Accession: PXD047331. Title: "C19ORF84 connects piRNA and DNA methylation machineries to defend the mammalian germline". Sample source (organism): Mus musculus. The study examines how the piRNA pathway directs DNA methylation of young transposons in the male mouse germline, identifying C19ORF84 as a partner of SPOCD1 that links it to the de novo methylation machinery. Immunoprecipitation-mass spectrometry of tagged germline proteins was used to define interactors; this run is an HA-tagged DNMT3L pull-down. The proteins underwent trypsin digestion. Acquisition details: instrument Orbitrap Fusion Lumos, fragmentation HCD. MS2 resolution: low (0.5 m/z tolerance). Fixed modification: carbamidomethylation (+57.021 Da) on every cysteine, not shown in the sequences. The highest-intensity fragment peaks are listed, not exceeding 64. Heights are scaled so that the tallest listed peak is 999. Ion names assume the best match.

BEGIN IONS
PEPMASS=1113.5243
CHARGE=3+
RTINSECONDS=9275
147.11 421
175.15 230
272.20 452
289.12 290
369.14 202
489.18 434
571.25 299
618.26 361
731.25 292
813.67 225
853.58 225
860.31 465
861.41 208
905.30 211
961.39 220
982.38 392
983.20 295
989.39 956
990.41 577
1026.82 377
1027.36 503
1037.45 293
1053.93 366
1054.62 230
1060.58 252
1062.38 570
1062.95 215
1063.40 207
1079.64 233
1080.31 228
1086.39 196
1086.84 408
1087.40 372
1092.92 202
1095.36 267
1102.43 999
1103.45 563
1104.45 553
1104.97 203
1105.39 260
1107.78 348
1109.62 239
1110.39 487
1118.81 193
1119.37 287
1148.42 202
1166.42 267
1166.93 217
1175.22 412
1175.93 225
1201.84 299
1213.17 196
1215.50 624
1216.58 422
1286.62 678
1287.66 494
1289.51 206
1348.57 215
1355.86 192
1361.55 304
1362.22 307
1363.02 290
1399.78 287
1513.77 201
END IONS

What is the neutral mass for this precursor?
Take the m/z, subtract 1.00728, multiply what remains by 3, and you get 3337.551 Da.

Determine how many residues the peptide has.
29 residues.

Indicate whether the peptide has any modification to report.
No reportable modification.

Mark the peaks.
1102.43 [y9], 989.39 [y8], 1286.62 [y11], 1215.50 [y10], 990.41 [y8 isotope], 1062.38 [b19++], 1103.45 [y9 isotope], 1027.36 [b18++], 1287.66 [y11 isotope], 860.31 [y7], 489.18 [y4], 1216.58 [y10 isotope], 1086.84 [y19++], 982.38 [b8], 618.26 [y5], 1107.78 [precursor-H2O+++], 1361.55 [b24++], 983.20 [b8 isotope], 731.25 [y6], 289.12 [y2], 1119.37 [b20++], 1399.78 [y12], 1166.42 [b10], 175.15 [y1], 1175.93 [b21++], 813.67 [b14++], 961.39 [b17-H2O++], 861.41 [y7 isotope], 1148.42 [b10-H2O], 1513.77 [y13]

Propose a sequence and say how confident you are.
  GHLWDEDEPSPSQFEANLALLEEIEAENR (confidence 0.99)